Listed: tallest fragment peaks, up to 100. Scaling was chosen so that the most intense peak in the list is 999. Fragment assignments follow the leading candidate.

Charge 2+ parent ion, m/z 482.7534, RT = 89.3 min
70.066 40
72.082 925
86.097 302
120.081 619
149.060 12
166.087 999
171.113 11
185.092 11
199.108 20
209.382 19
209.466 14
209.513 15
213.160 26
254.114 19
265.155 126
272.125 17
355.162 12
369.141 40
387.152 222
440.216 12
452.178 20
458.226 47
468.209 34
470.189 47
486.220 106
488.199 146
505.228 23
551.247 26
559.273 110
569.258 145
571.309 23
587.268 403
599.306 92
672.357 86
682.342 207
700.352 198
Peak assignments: 70.07 imm(P), 72.08 imm(V), 86.10 imm(L/I), 120.08 imm(F), 166.09 y1, 171.11 a2, 185.09 internal-PS, 199.11 b2, 213.16 internal-VL, 254.11 internal-PSS-H2O, 265.16 y2, 272.13 internal-PSS, 355.16 b4-H2O, 387.15 internal-PSSD, 470.19 b5-H2O, 486.22 internal-PSSDV, 488.20 b5, 559.27 a6, 569.26 b6-H2O, 587.27 b6, 599.31 internal-PSSDVL, 672.36 a7, 682.34 b7-H2O, 700.35 b7
Putative peptide: TPSSDVLVF
Conf.: 99%
Elemental formula: C44H69N9O15
Error: +1.0 ppm
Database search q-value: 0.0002
Residues the ladder does not order: T1-P2, S3-D5

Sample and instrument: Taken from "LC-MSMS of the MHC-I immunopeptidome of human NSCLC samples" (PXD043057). Material from Homo sapiens was analysed. Sample details: material: lung tumor tissue; clinical group: non-small cell lung carcinoma; extract: MHC class I immunoprecipitation (W6/32), eluted peptides. These are peptides measured without any protease digest. Instrument for these spectra: orbitrap.